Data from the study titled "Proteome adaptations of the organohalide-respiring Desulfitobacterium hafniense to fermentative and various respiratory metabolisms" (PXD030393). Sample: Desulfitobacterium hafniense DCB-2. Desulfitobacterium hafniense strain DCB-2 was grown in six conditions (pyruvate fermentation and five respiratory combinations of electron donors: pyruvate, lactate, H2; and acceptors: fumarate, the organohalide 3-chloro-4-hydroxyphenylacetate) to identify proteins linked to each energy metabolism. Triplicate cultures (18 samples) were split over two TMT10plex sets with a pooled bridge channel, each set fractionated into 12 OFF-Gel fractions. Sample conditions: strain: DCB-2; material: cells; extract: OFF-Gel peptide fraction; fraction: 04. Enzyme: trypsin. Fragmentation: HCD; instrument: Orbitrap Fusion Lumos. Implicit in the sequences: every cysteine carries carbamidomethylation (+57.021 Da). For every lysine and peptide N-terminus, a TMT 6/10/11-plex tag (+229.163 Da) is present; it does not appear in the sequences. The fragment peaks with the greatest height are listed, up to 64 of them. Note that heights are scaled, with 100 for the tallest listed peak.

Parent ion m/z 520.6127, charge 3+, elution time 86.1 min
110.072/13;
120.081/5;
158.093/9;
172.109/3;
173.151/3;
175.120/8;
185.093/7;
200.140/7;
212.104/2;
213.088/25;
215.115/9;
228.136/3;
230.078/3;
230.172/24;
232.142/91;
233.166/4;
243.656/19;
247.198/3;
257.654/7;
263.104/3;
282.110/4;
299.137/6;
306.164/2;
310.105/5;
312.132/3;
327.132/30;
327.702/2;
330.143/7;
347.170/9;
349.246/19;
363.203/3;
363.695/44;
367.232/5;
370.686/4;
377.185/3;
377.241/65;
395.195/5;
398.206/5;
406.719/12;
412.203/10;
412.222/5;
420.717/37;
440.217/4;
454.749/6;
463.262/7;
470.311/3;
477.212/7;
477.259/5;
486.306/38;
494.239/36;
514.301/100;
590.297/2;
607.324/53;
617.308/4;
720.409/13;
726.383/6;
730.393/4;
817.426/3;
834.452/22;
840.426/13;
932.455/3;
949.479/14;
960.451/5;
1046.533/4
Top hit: FHPDNIIFDGR
How sure: confident
Modifications: only the fixed ones | Cleavages seen: 10 of 10 | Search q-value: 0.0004 | Source protein: Thioredoxin (Dhaf_0807, B8FWY4) | Position in protein: 230-240 | Neutral mass: 1558.816 Da
Peaks accounted for:
110.072,imm(H)
120.081,imm(F)
158.093,y1-NH3
175.120,y1
185.093,internal-PD-CO
200.140,internal-NI-CO
213.088,internal-PD
215.115,y2-NH3
228.136,internal-NI
230.078,internal-DN
230.172,cleaved tag
232.142,y2
257.654,b2²⁺
263.104,internal-FD
327.132,internal-PDN
330.143,y3-NH3
347.170,y3
349.246,a1
363.695,b4²⁺
377.241,b1
412.203,b5-NH3²⁺
420.717,b5²⁺
440.217,internal-PDNI
477.212,y4-NH3
477.259,b6²⁺
486.306,a2
494.239,y4
514.301,b2
590.297,y5-NH3
607.324,y5
720.409,y6
726.383,b4
817.426,y7-NH3
834.452,y7
840.426,b5
932.455,y8-NH3
949.479,y8
1046.533,y9